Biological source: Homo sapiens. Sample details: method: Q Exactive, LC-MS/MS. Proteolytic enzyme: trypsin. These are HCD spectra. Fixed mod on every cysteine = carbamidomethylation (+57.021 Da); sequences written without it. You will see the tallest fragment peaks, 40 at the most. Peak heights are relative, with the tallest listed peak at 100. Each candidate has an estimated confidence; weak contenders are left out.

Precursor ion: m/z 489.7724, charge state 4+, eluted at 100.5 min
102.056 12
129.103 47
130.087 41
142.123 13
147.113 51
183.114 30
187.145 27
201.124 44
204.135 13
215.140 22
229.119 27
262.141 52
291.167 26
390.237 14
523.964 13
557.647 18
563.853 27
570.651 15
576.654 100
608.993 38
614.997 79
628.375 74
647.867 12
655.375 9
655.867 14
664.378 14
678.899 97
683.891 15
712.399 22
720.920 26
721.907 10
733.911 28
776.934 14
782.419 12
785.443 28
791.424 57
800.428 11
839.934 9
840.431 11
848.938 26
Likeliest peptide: LDGTEINGRNIRLIEDK
Conf.: 98%
Modifications: none | Elemental formula: C82H142N26O29 | Precursor mass error: +8.6 ppm | Precursor neutral mass: 1955.060 Da
Peak identities: 102.06: immonium E, 129.10: y1-H2O, 130.09: y1-NH3, 147.11: y1, 201.12: a2, 229.12: b2, 262.14: y2, 523.96: y13^3, 557.65: y14^3, 576.65: y15^3, 615.00: y16^3, 655.38: y11-H2O^2, 655.87: y11-NH3^2, 664.38: y11^2, 720.92: y12^2, 776.93: y13-NH3^2, 785.44: y13^2